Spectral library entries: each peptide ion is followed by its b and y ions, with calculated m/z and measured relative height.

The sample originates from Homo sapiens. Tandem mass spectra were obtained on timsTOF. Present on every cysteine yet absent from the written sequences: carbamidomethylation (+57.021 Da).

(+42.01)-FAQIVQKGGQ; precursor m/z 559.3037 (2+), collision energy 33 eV
502.266 (81) b4
517.273 (80) y5
601.334 (61) b5
857.484 (100) y8
857.488 (46) b7
914.509 (54) b8

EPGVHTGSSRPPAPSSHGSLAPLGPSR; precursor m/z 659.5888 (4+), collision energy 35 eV
313.685 (42) y6^2
359.204 (37) y3
383.193 (26) b4
416.225 (60) y4
520.251 (62) b5
529.309 (26) y5
626.362 (100) y6
697.399 (40) y7
810.483 (10) y8
814.431 (40) y17^2
852.385 (25) b9
892.482 (23) y18^2
897.515 (11) y9
1058.548 (48) y22^2

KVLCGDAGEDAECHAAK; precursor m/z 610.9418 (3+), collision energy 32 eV
289.187 (79) y3
341.255 (19) b3
426.246 (50) y4
501.285 (17) b4
515.717 (53) y9^2
523.235 (63) b10^2
558.307 (29) b5
558.753 (39) b11^2
579.746 (44) y11^2
586.277 (37) y5
623.274 (39) b12^2
637.259 (55) y12^2
665.770 (40) y13^2
673.334 (100) b6
703.290 (36) b13^2
715.319 (36) y6
744.371 (28) b7
745.785 (55) y14^2
786.356 (29) y7
801.392 (40) b8
802.327 (39) y15^2
807.338 (37) b15^2
842.856 (32) b16^2
851.862 (42) y16^2
901.383 (46) y8
930.435 (41) b9
1030.426 (42) y9
1045.462 (6) b10
1087.447 (39) y10
1158.484 (35) y11
1405.572 (14) b13